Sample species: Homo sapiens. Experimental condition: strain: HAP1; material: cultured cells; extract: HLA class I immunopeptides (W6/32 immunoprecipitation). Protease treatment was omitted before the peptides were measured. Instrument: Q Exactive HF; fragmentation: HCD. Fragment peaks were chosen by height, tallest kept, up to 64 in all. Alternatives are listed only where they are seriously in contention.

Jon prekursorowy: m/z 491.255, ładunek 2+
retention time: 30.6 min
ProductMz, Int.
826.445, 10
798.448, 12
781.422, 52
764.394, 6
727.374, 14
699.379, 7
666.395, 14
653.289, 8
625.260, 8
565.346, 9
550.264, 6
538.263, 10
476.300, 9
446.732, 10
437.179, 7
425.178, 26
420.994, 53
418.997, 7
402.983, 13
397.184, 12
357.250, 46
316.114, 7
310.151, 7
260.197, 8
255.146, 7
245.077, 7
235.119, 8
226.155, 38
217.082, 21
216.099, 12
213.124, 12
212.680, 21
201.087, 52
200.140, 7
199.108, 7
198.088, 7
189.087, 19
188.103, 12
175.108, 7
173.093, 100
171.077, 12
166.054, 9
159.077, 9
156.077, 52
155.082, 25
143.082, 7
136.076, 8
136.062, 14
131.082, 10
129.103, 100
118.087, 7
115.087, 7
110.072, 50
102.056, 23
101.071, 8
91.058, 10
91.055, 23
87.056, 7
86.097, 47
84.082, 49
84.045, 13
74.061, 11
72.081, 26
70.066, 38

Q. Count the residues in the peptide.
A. Its length is 9 residues.

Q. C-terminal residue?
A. L/I = leucine or isoleucine.

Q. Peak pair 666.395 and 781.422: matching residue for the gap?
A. Observed difference: 115.027. Matching residue: aspartate (D). Residue mass: 115.027.

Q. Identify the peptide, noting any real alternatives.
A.
* AEDTAHPKL, 99%

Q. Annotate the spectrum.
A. 173.093 a(2) | 201.087 b(2) | 781.422 y(7) | 110.072 immonium H | 84.082 immonium K-NH3 | 86.097 immonium L/I | 357.250 y(3) | 70.066 immonium P | 425.178 int DTAH | 102.056 immonium E | 666.395 y(6) | 84.045 immonium E-H2O | 74.061 immonium T | 446.732 y(8)-H2O++ | 565.346 y(5) | 476.300 y(4)-H2O | 625.260 b(6) | 260.197 y(2) | 310.151 int TAH | 316.114 b(3) | 764.394 y(7)-NH3

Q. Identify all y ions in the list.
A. y2, y3, y5, y6 and y7.